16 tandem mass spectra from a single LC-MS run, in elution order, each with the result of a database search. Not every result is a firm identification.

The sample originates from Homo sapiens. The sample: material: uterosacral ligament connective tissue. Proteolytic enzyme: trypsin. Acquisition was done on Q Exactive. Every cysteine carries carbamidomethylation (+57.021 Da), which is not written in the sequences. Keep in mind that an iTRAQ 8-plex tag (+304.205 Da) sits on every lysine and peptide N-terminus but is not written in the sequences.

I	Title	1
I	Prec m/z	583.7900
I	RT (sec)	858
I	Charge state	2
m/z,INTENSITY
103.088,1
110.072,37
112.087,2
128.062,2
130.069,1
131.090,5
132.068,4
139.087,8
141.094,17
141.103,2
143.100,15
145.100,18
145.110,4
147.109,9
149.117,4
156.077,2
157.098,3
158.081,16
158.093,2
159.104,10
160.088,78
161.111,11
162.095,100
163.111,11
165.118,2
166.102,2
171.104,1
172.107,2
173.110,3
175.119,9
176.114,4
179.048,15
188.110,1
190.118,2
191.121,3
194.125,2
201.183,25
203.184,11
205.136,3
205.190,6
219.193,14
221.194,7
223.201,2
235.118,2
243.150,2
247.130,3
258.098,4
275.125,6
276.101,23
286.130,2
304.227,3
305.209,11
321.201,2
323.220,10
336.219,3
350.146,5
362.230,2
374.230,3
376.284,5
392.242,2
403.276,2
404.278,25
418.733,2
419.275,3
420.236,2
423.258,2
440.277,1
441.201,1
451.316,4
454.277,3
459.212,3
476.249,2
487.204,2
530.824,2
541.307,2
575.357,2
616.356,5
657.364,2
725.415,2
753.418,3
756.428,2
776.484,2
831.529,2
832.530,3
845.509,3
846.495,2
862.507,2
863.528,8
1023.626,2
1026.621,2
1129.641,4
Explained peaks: 179.048 y1 +C | 276.101 y2 +P | 404.278 b1 +V | 616.356 b3 +PD | 753.418 b4 +H | 376.284 a1 | 110.072 H immonium | 305.209 whole tag
Sequences that fit:
* VPDHHPC as its M+1 isotope (unlikely, 25%)

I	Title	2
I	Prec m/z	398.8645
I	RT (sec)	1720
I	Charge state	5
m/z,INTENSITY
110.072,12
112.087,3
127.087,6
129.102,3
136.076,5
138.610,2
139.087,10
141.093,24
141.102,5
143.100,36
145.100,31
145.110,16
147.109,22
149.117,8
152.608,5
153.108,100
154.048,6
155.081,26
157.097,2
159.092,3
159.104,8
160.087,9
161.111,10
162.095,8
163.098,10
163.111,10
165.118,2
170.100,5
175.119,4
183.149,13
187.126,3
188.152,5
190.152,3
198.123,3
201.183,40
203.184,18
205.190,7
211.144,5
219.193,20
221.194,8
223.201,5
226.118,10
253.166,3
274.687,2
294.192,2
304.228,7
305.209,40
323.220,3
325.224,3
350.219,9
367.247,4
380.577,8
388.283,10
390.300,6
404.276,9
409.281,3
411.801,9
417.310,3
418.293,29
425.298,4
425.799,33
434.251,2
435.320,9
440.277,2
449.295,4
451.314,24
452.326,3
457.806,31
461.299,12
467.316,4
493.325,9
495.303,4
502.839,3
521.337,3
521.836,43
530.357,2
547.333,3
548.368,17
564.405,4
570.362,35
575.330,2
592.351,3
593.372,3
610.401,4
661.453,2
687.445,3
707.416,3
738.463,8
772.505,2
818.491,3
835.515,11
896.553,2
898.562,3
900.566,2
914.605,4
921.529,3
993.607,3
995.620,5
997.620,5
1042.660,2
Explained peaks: 451.314 y1 +K | 548.368 y2 +P | 274.687 y2++ | 409.281 y4++ +LR | 914.605 y5 +P | 457.806 y5++ | 493.325 y6++ +A | 1042.660 y7 +G | 521.836 y7++ | 570.362 y8++ +P | 380.577 y8+++ | 418.293 b1 +L | 425.799 b2++ +K | 502.839 b4++ +PG | 530.357 y2-H2O | 687.445 y3-NH3 | 449.295 y5-NH3++ | 390.300 a1 | 226.118 int PGA | 367.247 int PLR | 592.351 int PGAPLR | 112.087 R-NH3 immonium | 305.209 whole tag
Sequences that fit:
* LKPGAPLRPK as its M+1 isotope (confident, 99%)

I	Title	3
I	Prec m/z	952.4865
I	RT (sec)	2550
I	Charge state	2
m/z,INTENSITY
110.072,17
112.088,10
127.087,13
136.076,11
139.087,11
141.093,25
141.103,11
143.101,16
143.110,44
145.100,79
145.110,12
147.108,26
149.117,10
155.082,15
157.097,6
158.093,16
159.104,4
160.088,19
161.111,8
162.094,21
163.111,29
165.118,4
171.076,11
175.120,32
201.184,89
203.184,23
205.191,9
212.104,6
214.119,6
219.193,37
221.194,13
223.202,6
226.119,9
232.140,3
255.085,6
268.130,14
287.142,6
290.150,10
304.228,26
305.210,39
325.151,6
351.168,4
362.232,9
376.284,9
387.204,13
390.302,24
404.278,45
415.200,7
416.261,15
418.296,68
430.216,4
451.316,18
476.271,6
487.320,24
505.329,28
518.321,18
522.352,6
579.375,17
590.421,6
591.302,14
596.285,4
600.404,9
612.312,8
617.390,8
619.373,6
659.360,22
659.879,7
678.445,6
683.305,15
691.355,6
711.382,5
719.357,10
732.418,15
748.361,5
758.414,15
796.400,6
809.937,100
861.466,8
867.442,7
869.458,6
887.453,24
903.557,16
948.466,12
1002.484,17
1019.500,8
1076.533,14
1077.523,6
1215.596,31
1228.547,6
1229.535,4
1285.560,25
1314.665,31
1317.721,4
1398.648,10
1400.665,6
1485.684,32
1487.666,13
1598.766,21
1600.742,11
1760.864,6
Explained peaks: 175.120 y1 +R | 596.285 y6 | 683.305 y7 +S | 796.400 y8 +I | 867.442 y9 +A | 1228.547 y13 | 1285.560 y14 +G | 1398.648 y15 +I | 1485.684 y16 +S | 418.296 b1 +I | 505.329 b2 +S | 158.093 y1-NH3 | 487.320 b2-H2O | 600.404 b3-H2O | 390.302 a1 | 590.421 a3 | 112.088 R-NH3 immonium | 136.076 Y immonium
Sequences that fit:
* ISIGGGSCAISGGYGSR as its M+1 isotope (confident, 99%)

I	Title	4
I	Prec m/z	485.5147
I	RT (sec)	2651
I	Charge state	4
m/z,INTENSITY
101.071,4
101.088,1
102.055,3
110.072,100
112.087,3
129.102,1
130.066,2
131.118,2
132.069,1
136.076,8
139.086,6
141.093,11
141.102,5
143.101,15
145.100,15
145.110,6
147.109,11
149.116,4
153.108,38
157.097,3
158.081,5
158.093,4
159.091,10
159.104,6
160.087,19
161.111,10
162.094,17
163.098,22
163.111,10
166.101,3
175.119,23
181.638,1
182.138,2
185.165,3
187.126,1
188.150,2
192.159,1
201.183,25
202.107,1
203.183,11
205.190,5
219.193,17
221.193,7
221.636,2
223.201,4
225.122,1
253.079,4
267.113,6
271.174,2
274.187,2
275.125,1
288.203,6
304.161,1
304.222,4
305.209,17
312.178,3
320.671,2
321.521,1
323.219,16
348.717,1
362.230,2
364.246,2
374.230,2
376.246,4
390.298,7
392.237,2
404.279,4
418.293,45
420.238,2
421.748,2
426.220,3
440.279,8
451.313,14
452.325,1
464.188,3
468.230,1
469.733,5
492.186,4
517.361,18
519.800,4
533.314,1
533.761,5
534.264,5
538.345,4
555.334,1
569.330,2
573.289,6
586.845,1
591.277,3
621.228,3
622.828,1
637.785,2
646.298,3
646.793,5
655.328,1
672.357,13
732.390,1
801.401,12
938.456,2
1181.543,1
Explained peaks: 175.119 y1 +R | 312.178 y2 +H | 426.220 y3 +N | 573.289 y4 +F | 672.357 y5 +V | 801.401 y6 +E | 938.456 y7 +H | 469.733 y7++ | 533.761 y9++ +GA | 1181.543 y10 +N[Deamidated] | 591.277 y10++ | 418.293 b1 +I | 517.361 b2 +V | 158.093 y1-NH3 | 655.328 y5-NH3 | 646.298 y11-H2O++ | 646.793 y11-NH3++ | 390.298 a1 | 101.071 Q immonium | 102.055 E immonium | 110.072 H immonium | 112.087 R-NH3 immonium | 534.264 y9++ isotope
Sequences that fit:
* IVLQN[Deamidated]GAHEVFNHR (probable, 90%)

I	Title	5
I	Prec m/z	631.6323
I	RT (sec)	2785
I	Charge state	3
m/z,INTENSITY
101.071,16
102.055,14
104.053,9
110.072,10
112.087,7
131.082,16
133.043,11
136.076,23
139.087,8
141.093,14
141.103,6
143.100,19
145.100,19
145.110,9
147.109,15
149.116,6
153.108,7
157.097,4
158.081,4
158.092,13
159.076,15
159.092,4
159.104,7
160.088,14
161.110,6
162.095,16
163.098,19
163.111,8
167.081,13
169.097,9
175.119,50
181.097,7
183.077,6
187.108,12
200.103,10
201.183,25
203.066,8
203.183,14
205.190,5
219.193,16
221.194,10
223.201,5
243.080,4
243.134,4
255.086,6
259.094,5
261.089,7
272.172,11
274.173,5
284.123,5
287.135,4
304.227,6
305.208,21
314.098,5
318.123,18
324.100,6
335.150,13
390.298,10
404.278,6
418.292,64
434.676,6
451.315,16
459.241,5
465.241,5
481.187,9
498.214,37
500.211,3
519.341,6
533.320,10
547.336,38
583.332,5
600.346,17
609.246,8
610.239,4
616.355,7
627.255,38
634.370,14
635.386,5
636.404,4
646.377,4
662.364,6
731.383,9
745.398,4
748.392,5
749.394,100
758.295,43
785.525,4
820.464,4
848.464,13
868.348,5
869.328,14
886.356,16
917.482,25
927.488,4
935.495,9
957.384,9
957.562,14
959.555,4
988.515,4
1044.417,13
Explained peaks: 175.119 y1 +R | 335.150 y2 +C | 498.214 y3 +Y | 627.255 y4 +E | 758.295 y5 +M | 886.356 y6 +Q | 957.384 y7 +A | 1044.417 y8 +S | 418.292 b1 +L | 547.336 b2 +E | 634.370 b3 +S | 749.394 b4 +D | 848.464 b5 +V | 935.495 b6 +S | 158.092 y1-NH3 | 318.123 y2-NH3 | 481.187 y3-NH3 | 609.246 y4-H2O | 868.348 y6-H2O | 869.328 y6-NH3 | 434.676 y6-H2O++ | 616.355 b3-H2O | 731.383 b4-H2O | 917.482 b6-H2O | 988.515 b7-H2O | 390.298 a1 | 519.341 a2 | 820.464 a5 | 131.082 int SA-CO | 159.076 int SA | 169.097 int VS-H2O | 187.108 int VS | 200.103 int AQ | 203.066 int SD | 243.080 int ME-H2O | 261.089 int ME | 287.135 int SAQ | 324.100 int YC | 101.071 Q immonium | 102.055 E immonium | 104.053 M immonium | 112.087 R-NH3 immonium | 133.043 C(cam) immonium | 136.076 Y immonium
Sequences that fit:
* LESDVSAQMEYCR as its M+1 isotope (confident, 99%)

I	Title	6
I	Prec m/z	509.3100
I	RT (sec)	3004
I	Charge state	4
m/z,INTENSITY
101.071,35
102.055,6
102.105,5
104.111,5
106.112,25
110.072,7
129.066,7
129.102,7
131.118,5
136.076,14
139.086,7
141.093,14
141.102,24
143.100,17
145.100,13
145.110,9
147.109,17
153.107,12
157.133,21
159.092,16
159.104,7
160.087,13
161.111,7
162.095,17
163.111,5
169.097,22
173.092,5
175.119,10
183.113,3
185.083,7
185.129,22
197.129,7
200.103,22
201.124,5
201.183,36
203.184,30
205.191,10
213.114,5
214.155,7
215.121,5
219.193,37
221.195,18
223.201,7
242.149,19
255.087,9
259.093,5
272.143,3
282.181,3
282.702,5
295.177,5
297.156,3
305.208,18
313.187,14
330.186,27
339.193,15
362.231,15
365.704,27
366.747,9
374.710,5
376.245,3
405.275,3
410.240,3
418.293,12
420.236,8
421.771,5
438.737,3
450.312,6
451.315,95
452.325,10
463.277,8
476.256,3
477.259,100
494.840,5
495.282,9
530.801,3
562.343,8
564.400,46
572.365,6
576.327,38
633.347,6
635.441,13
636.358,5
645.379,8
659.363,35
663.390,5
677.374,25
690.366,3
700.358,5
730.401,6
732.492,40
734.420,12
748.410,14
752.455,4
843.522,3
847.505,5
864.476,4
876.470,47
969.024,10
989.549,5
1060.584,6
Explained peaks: 451.315 y1 +K | 564.400 y2 +L | 282.702 y2++ | 635.441 y3 +A | 732.492 y4 +P | 366.747 y4++ | 362.231 b1 +G | 477.259 b2 +D | 576.327 b3 +V | 677.374 b4 +T | 748.410 b5 +A | 876.470 b6 +Q | 989.549 b7 +I | 1060.584 b8 +A | 843.522 y5-NH3 | 659.363 b4-H2O | 730.401 b5-H2O | 282.181 int PAL | 297.156 int QPA | 313.187 int AQI | 410.240 int ALQP | 101.071 Q immonium
Sequences that fit:
* GDVTAQIALQPALK as its M+1 isotope (confident, 99%)

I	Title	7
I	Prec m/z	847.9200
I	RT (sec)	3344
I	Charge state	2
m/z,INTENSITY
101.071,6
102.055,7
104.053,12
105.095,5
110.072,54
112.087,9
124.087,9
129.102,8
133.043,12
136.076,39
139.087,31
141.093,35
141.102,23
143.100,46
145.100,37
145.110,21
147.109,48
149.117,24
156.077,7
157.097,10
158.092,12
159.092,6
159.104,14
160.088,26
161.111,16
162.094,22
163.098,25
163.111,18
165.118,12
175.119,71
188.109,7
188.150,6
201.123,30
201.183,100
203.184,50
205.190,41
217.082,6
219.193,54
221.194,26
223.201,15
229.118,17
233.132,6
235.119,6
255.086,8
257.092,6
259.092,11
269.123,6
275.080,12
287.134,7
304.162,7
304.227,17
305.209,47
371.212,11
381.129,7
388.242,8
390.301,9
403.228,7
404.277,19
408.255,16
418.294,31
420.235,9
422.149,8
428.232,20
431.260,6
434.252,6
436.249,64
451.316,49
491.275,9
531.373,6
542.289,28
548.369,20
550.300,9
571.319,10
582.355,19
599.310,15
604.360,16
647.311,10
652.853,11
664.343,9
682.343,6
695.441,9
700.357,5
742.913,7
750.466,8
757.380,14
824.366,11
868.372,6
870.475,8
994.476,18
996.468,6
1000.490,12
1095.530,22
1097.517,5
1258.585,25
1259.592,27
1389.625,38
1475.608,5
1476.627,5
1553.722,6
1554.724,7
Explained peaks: 175.119 y1 +R | 304.162 y2 +E | 403.228 y3 +V | 550.300 y4 +F | 664.343 y5 +N | 824.366 y6 +C | 994.476 y8 +GL | 1095.530 y9 +T | 1258.585 y10 +Y | 436.249 b1 +M | 599.310 b2 +Y | 700.357 b3 +T | 757.380 b4 +G | 870.475 b5 +L | 158.092 y1-NH3 | 287.134 y2-NH3 | 647.311 y5-NH3 | 682.343 b3-H2O | 408.255 a1 | 571.319 a2 | 422.149 int CNF | 102.055 E immonium | 104.053 M immonium | 112.087 R-NH3 immonium | 133.043 C(cam) immonium | 136.076 Y immonium | 1259.592 y10 isotope
Sequences that fit:
* MYTGLCNFVER as its M+1 isotope (confident, 99%)

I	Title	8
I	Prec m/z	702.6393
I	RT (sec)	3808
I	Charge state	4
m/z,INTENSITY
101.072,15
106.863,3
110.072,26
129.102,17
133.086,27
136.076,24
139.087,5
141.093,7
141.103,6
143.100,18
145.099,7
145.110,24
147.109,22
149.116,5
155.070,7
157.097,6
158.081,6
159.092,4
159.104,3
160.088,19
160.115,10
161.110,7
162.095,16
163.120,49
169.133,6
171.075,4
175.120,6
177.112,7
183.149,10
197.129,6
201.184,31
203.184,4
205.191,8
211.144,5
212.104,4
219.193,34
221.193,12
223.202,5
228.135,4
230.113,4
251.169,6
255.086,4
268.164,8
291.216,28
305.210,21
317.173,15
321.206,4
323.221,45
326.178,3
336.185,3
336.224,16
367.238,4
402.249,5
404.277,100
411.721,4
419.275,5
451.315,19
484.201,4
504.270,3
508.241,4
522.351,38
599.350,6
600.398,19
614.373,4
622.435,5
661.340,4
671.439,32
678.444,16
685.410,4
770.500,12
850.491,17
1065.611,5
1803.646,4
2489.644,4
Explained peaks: 451.315 y1 +K | 522.351 y2 +A | 678.444 y4 +GV | 850.491 y6 +GD | 404.277 b1 +V | 600.398 b3 +PV | 671.439 b4 +A | 770.500 b5 +V | 268.164 int PVA | 101.072 Q immonium | 305.210 whole tag
Sequences that fit:
* VPVAVQGEDTVQSLTQGDGVAK as its M+1 isotope (probable, 85%)

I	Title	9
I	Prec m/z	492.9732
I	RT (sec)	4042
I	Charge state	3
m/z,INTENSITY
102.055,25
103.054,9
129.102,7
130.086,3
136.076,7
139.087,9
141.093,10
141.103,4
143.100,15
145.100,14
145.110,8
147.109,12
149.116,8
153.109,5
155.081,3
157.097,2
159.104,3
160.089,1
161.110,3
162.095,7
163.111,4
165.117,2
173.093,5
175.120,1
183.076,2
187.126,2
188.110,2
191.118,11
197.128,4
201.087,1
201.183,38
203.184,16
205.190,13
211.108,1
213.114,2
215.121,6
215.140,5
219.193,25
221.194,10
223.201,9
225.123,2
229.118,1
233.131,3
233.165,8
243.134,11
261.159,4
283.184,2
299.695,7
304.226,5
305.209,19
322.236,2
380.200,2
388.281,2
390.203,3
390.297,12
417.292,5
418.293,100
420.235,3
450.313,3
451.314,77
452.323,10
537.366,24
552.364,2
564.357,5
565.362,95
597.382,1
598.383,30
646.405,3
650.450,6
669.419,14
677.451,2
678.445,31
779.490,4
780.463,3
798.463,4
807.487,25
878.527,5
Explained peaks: 451.314 y1 +K | 598.383 y2 +F | 299.695 y2++ | 669.419 y3 +A | 798.463 y4 +E | 418.293 b1 +L | 565.362 b2 +F | 678.445 b3 +L | 807.487 b4 +E | 878.527 b5 +A | 390.297 a1 | 537.366 a2 | 650.450 a3 | 779.490 a4 | 173.093 int EA-CO | 183.076 int EA-H2O | 201.087 int EA | 215.140 int LE-CO | 225.123 int LE-H2O | 233.165 int FL-CO | 243.134 int LE | 261.159 int FL | 390.203 int FLE | 102.055 E immonium | 305.209 whole tag
Sequences that fit:
* LFLEAFK as its M+1 isotope (confident, 99%)

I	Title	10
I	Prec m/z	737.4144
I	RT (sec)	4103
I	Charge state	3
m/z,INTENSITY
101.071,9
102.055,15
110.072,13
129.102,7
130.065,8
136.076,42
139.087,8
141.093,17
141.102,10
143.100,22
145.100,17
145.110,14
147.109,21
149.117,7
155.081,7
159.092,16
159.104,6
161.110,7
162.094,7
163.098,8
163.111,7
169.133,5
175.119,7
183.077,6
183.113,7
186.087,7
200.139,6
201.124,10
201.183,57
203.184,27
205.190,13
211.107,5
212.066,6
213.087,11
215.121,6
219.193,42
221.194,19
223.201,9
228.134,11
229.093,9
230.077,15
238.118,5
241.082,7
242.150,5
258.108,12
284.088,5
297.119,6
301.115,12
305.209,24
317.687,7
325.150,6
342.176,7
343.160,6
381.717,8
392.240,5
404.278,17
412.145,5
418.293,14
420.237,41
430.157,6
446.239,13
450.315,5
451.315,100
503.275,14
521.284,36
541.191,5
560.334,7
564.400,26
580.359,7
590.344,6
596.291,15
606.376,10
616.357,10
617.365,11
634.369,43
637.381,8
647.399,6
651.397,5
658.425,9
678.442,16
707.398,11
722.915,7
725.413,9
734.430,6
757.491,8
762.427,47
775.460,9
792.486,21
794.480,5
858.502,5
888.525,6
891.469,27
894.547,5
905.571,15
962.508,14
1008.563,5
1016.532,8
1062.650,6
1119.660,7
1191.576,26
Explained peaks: 451.315 y1 +K | 564.400 y2 +L | 678.442 y3 +N | 792.486 y4 +N | 905.571 y5 +L | 420.237 b1 +D | 521.284 b2 +T | 634.369 b3 +L | 762.427 b4 +Q | 891.469 b5 +E | 962.508 b6 +A | 1191.576 b8 +ND | 775.460 y4-NH3 | 503.275 b2-H2O | 616.357 b3-H2O | 392.240 a1 | 606.376 a3 | 734.430 a4 | 301.115 int AND | 342.176 int LNN | 343.160 int NDI | 430.157 int EAND | 101.071 Q immonium | 102.055 E immonium | 305.209 whole tag | 617.365 b3-H2O isotope
Sequences that fit:
* DTLQEANDILNNLK as its M+1 isotope (confident, 99%)

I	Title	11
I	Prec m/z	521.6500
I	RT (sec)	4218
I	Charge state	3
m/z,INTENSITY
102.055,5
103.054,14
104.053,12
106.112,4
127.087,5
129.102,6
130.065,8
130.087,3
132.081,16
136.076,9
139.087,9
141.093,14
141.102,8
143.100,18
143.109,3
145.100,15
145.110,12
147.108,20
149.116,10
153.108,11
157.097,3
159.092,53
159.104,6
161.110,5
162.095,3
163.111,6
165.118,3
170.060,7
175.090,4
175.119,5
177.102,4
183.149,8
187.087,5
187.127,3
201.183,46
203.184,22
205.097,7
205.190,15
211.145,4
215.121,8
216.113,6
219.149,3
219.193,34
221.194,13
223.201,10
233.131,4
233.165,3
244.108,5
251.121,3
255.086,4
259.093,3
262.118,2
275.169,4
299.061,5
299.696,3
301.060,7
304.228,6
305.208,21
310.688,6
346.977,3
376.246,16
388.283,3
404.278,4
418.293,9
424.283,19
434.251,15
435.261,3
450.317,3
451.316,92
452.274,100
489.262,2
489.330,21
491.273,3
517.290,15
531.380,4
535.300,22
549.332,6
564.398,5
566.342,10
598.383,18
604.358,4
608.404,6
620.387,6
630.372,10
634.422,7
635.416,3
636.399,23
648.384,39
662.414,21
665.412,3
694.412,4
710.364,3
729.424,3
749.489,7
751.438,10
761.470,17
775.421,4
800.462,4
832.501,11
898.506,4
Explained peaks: 451.316 y1 +K | 598.383 y2 +F | 299.696 y2++ | 729.424 y3 +M | 800.462 y4 +A | 434.251 b1 +E | 535.300 b2 +T | 648.384 b3 +L | 761.470 b4 +L | 832.501 b5 +A | 517.290 b2-H2O | 630.372 b3-H2O | 620.387 a3 | 102.055 E immonium | 104.053 M immonium | 305.208 whole tag
Sequences that fit:
* ETLLAMFK as its M+2 isotope (confident, 99%)

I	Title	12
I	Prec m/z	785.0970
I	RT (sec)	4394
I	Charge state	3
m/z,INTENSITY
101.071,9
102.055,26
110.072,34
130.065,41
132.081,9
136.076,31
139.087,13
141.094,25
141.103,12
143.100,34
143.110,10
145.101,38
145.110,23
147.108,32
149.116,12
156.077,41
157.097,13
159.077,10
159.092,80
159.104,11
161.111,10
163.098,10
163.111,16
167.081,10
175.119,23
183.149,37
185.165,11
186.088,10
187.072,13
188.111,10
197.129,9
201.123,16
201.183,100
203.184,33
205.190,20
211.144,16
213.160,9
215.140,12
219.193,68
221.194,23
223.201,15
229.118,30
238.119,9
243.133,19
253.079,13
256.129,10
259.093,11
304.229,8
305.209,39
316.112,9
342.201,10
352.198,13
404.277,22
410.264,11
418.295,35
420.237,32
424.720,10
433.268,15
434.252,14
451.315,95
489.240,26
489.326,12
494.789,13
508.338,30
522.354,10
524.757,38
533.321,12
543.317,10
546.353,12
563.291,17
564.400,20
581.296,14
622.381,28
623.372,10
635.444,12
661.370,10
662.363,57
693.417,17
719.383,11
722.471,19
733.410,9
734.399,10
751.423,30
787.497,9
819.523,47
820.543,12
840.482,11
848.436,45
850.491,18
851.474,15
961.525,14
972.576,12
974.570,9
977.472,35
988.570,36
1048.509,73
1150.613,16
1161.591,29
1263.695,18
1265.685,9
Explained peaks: 451.315 y1 +K | 508.338 y2 +G | 622.381 y3 +N | 751.423 y4 +E | 850.491 y5 +V | 434.252 b1 +E | 563.291 b2 +E | 662.363 b3 +V | 719.383 b4 +G | 848.436 b5 +E | 977.472 b6 +E | 1048.509 b7 +A | 1161.591 b8 +I | 733.410 y4-H2O | 734.399 y4-NH3 | 316.112 int GEE | 342.201 int IVE | 102.055 E immonium | 305.209 whole tag
Sequences that fit:
* EEVGEEAIVELVENGK as its M+1 isotope (confident, 99%)

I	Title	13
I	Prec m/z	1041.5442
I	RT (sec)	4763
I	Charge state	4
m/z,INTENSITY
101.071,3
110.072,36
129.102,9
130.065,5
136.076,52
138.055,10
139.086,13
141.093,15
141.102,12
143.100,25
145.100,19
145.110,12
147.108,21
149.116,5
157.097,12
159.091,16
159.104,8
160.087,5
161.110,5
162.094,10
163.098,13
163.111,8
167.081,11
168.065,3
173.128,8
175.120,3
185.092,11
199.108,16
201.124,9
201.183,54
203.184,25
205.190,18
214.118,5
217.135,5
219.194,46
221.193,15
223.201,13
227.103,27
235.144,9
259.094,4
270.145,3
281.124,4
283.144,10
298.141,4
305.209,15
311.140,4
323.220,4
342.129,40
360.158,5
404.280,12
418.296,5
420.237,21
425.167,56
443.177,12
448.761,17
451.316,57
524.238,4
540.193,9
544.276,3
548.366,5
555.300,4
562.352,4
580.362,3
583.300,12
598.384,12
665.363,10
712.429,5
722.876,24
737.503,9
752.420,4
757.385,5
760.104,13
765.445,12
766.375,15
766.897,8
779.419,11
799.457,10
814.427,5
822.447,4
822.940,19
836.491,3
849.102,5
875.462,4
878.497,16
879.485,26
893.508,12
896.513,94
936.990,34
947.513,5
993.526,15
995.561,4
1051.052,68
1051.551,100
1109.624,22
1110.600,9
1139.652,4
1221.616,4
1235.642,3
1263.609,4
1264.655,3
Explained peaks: 451.316 y1 +K | 598.384 y2 +F | 712.429 y3 +N | 799.457 y4 +S | 896.513 y5 +P | 448.761 y5++ | 1109.624 y8 +GGV | 737.503 b1 +K | 665.363 b7++ | 722.876 b8++ +D | 822.940 b10++ +SL | 879.485 b11++ +L | 936.990 b12++ +D | 993.526 b13++ +L | 1051.052 b14++ +D | 1221.616 b17++ +PED | 878.497 y5-H2O | 1139.652 b5-H2O | 757.385 b9-H2O++ | 814.427 b10-NH3++ | 1263.609 b18-NH3++ | 214.118 int VGG | 342.129 int DPE | 443.177 int PEDT | 136.076 Y immonium | 305.209 whole tag | 1051.551 b14++ isotope
Sequences that fit:
* KGEFSGDDSLLDLDPEDTVFYVGGVPSNFK as its M+3 isotope (confident, 99%)

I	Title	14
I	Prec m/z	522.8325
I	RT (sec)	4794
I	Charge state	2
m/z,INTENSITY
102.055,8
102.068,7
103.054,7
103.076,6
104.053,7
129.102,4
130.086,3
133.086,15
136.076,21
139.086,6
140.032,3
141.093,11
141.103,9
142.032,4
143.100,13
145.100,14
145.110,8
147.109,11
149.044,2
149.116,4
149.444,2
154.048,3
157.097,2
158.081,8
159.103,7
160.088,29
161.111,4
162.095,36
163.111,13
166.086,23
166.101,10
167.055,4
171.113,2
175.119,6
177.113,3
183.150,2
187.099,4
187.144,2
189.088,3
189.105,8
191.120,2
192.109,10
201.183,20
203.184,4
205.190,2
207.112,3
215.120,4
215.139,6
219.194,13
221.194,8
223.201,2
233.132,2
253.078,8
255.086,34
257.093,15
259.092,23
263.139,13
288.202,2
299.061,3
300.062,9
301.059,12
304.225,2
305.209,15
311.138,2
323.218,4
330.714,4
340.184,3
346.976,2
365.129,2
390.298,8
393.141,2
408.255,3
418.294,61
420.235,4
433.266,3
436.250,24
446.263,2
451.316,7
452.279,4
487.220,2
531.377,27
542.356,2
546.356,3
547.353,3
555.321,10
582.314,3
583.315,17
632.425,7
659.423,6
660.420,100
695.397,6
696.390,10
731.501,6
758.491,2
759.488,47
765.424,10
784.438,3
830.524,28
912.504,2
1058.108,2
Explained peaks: 215.139 y2 +VP | 418.294 b1 +L | 531.377 b2 +L | 660.420 b3 +E | 759.488 b4 +V | 830.524 b5 +A | 390.298 a1 | 632.425 a3 | 102.055 E immonium | 305.209 whole tag
Sequences that fit:
* LLEVAVP (likely, 80%)

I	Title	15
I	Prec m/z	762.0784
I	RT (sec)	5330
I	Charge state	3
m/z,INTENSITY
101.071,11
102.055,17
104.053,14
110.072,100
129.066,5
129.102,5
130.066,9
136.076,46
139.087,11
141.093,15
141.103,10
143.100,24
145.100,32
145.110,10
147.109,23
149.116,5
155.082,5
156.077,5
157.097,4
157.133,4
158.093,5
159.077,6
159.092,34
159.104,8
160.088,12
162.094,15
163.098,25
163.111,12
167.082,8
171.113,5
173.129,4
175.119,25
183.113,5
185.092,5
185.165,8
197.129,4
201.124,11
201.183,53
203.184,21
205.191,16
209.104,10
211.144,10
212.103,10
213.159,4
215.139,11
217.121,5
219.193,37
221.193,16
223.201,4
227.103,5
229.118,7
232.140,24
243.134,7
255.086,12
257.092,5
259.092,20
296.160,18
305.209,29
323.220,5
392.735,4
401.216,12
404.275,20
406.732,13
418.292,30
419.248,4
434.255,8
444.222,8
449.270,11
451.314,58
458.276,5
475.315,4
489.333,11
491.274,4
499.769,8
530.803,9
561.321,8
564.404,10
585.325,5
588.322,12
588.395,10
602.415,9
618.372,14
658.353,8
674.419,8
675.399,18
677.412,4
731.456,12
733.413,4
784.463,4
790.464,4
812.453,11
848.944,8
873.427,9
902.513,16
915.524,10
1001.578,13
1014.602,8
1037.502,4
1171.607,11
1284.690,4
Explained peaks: 175.119 y1 +R | 232.140 y2 +G | 588.322 y5 +GWI | 1171.607 y11 | 1284.690 y12 +L | 434.255 b1 +E | 618.372 b3 +AL | 675.399 b4 +G | 812.453 b5 +H | 406.732 b5++ | 499.769 b6++ +W | 158.093 y1-NH3 | 784.463 a5 | 102.055 E immonium | 110.072 H immonium | 159.092 W immonium
Sequences that fit:
* EALGHWLGLLNADGWIGR as its M+2 isotope (likely, 70%)

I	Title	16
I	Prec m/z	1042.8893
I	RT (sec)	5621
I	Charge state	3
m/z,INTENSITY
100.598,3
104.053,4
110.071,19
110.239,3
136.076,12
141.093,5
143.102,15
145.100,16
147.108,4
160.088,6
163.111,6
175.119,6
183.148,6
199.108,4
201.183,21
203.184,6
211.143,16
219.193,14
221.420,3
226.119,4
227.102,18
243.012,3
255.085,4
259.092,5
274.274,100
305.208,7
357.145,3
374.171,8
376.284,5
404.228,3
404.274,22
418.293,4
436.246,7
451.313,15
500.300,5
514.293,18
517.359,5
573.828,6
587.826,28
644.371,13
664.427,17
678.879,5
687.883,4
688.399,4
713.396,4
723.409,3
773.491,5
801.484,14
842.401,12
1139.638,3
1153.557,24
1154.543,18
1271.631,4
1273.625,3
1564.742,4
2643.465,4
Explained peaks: 175.119 y1 +R | 842.401 y6 | 1153.557 y9 +PVD | 404.274 b1 +V | 517.359 b2 +I | 664.427 b3 +F | 801.484 b4 +H | 514.293 b6++ +PE | 587.826 b7++ +F | 644.371 b8++ +L | 687.883 b9++ +S | 404.228 y3-NH3 | 678.879 b9-H2O++ | 376.284 a1 | 773.491 a4 | 374.171 int PEF | 110.071 H immonium | 136.076 Y immonium | 305.208 whole tag
Sequences that fit:
* VIFHPEFLSSTSPLLPVDYEEFVR as its M+1 isotope (probable, 90%)